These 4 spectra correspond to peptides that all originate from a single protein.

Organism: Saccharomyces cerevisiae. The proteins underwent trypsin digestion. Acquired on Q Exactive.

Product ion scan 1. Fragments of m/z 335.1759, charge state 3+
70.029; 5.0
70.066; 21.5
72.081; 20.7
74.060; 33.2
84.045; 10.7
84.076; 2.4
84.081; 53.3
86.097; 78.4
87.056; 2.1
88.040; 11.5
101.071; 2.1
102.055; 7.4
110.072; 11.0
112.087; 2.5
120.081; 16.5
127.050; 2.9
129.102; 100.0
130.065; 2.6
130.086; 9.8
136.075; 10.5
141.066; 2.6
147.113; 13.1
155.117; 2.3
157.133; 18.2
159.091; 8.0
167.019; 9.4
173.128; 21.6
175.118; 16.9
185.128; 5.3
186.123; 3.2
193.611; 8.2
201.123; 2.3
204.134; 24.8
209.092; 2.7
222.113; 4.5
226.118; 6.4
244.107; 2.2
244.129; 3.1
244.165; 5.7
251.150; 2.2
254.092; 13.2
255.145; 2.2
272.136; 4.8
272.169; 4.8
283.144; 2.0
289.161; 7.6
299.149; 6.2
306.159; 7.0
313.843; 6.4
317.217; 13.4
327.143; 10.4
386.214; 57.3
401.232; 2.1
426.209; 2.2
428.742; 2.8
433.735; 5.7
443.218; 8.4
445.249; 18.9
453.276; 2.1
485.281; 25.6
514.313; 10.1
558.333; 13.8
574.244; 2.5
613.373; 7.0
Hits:
1. M[+15.9949]GWVKPNR, probability 0.99
Peak assignments:
70.029; 5.0 = unassigned
70.066; 21.5 = P immonium
72.081; 20.7 = V immonium
74.060; 33.2 = unassigned
84.045; 10.7 = unassigned
84.076; 2.4 = unassigned
84.081; 53.3 = K-NH3 immonium
86.097; 78.4 = unassigned
87.056; 2.1 = N immonium
88.040; 11.5 = unassigned
101.071; 2.1 = unassigned
102.055; 7.4 = unassigned
110.072; 11.0 = unassigned
112.087; 2.5 = R-NH3 immonium
120.081; 16.5 = unassigned
127.050; 2.9 = unassigned
129.102; 100.0 = unassigned
130.065; 2.6 = unassigned
130.086; 9.8 = unassigned
136.075; 10.5 = unassigned
141.066; 2.6 = b2-CH4SO
147.113; 13.1 = unassigned
155.117; 2.3 = unassigned
157.133; 18.2 = unassigned
159.091; 8.0 = W immonium
167.019; 9.4 = unassigned
173.128; 21.6 = unassigned
175.118; 16.9 = y1
185.128; 5.3 = unassigned
186.123; 3.2 = unassigned
193.611; 8.2 = y3 2+
201.123; 2.3 = unassigned
204.134; 24.8 = unassigned
209.092; 2.7 = unassigned
222.113; 4.5 = unassigned
226.118; 6.4 = unassigned
244.107; 2.2 = unassigned
244.129; 3.1 = unassigned
244.165; 5.7 = unassigned
251.150; 2.2 = unassigned
254.092; 13.2 = unassigned
255.145; 2.2 = unassigned
272.136; 4.8 = y2-NH3
272.169; 4.8 = unassigned
283.144; 2.0 = unassigned
289.161; 7.6 = y2
299.149; 6.2 = unassigned
306.159; 7.0 = unassigned
313.843; 6.4 = parent-CH4SO 3+
317.217; 13.4 = unassigned
327.143; 10.4 = b3-CH4SO
386.214; 57.3 = y3
401.232; 2.1 = unassigned
426.209; 2.2 = b4-CH4SO
428.742; 2.8 = y7 2+
433.735; 5.7 = unassigned
443.218; 8.4 = unassigned
445.249; 18.9 = unassigned
453.276; 2.1 = unassigned
485.281; 25.6 = unassigned
514.313; 10.1 = y4
558.333; 13.8 = unassigned
574.244; 2.5 = unassigned
613.373; 7.0 = y5

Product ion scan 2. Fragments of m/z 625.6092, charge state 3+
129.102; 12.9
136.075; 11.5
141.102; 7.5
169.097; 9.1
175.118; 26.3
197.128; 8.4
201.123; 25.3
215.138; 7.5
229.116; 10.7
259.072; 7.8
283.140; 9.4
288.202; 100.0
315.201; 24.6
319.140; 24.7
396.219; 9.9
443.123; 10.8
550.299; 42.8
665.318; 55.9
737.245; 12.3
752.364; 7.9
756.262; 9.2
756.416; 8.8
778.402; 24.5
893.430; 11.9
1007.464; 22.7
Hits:
1. EM[+15.9949]DSFEINDLDFDLR, probability 0.99
Peak assignments:
129.102; 12.9 = unassigned
136.075; 11.5 = unassigned
141.102; 7.5 = unassigned
169.097; 9.1 = unassigned
175.118; 26.3 = y1
197.128; 8.4 = unassigned
201.123; 25.3 = internal-DL-CO
215.138; 7.5 = unassigned
229.116; 10.7 = internal-DL
259.072; 7.8 = b2-H2O
283.140; 9.4 = unassigned
288.202; 100.0 = y2
315.201; 24.6 = unassigned
319.140; 24.7 = unassigned
396.219; 9.9 = unassigned
443.123; 10.8 = unassigned
550.299; 42.8 = y4
665.318; 55.9 = y5
737.245; 12.3 = b6-H2O
752.364; 7.9 = unassigned
756.262; 9.2 = unassigned
756.416; 8.8 = unassigned
778.402; 24.5 = y6
893.430; 11.9 = y7
1007.464; 22.7 = y8

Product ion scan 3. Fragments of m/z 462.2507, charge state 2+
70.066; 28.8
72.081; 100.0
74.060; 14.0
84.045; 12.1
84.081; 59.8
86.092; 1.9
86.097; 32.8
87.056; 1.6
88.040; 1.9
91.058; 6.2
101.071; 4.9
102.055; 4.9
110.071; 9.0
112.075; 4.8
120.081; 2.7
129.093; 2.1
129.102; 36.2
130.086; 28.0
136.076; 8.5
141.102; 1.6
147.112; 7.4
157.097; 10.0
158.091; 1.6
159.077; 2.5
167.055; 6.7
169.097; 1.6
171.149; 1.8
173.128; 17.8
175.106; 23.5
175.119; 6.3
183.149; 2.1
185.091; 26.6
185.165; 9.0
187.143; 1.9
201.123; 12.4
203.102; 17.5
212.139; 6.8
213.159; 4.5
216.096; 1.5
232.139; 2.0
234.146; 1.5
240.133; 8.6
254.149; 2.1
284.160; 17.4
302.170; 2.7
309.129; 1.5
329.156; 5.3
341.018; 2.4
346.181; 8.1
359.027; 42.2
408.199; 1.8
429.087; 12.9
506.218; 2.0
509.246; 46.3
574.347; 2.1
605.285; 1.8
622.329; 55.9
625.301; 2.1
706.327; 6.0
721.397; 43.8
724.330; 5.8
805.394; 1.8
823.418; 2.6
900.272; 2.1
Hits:
1. TTVLYNGR, probability 0.99
Peak assignments:
70.066; 28.8 = unassigned
72.081; 100.0 = V immonium
74.060; 14.0 = a1
84.045; 12.1 = unassigned
84.081; 59.8 = unassigned
86.092; 1.9 = unassigned
86.097; 32.8 = L/I immonium
87.056; 1.6 = N immonium
88.040; 1.9 = unassigned
91.058; 6.2 = unassigned
101.071; 4.9 = unassigned
102.055; 4.9 = unassigned
110.071; 9.0 = unassigned
112.075; 4.8 = unassigned
120.081; 2.7 = unassigned
129.093; 2.1 = unassigned
129.102; 36.2 = unassigned
130.086; 28.0 = unassigned
136.076; 8.5 = Y immonium
141.102; 1.6 = unassigned
147.112; 7.4 = unassigned
157.097; 10.0 = unassigned
158.091; 1.6 = y1-NH3
159.077; 2.5 = unassigned
167.055; 6.7 = unassigned
169.097; 1.6 = unassigned
171.149; 1.8 = unassigned
173.128; 17.8 = internal-TV-CO
175.106; 23.5 = a2
175.119; 6.3 = y1
183.149; 2.1 = unassigned
185.091; 26.6 = b2-H2O
185.165; 9.0 = internal-VL-CO
187.143; 1.9 = unassigned
201.123; 12.4 = internal-TV
203.102; 17.5 = b2
212.139; 6.8 = unassigned
213.159; 4.5 = internal-VL
216.096; 1.5 = unassigned
232.139; 2.0 = y2
234.146; 1.5 = unassigned
240.133; 8.6 = unassigned
254.149; 2.1 = unassigned
284.160; 17.4 = b3-H2O
302.170; 2.7 = b3
309.129; 1.5 = unassigned
329.156; 5.3 = y3-NH3
341.018; 2.4 = unassigned
346.181; 8.1 = y3
359.027; 42.2 = unassigned
408.199; 1.8 = unassigned
429.087; 12.9 = unassigned
506.218; 2.0 = unassigned
509.246; 46.3 = y4
574.347; 2.1 = unassigned
605.285; 1.8 = unassigned
622.329; 55.9 = y5
625.301; 2.1 = unassigned
706.327; 6.0 = unassigned
721.397; 43.8 = y6
724.330; 5.8 = unassigned
805.394; 1.8 = unassigned
823.418; 2.6 = unassigned
900.272; 2.1 = unassigned

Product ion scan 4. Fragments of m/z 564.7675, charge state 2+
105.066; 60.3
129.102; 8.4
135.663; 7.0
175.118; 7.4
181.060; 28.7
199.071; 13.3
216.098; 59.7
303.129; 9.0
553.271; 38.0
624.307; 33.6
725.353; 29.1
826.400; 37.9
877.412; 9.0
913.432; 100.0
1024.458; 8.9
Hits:
1. SQSTTAGAYSR, probability 0.99
Peak assignments:
105.066; 60.3 = unassigned
129.102; 8.4 = unassigned
135.663; 7.0 = unassigned
175.118; 7.4 = y1
181.060; 28.7 = unassigned
199.071; 13.3 = b2-NH3
216.098; 59.7 = b2
303.129; 9.0 = b3
553.271; 38.0 = y5
624.307; 33.6 = y6
725.353; 29.1 = y7
826.400; 37.9 = y8
877.412; 9.0 = unassigned
913.432; 100.0 = y9
1024.458; 8.9 = y10-NH3

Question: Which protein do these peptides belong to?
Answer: ATP-dependent permease PDR12 (PDR12, Q02785).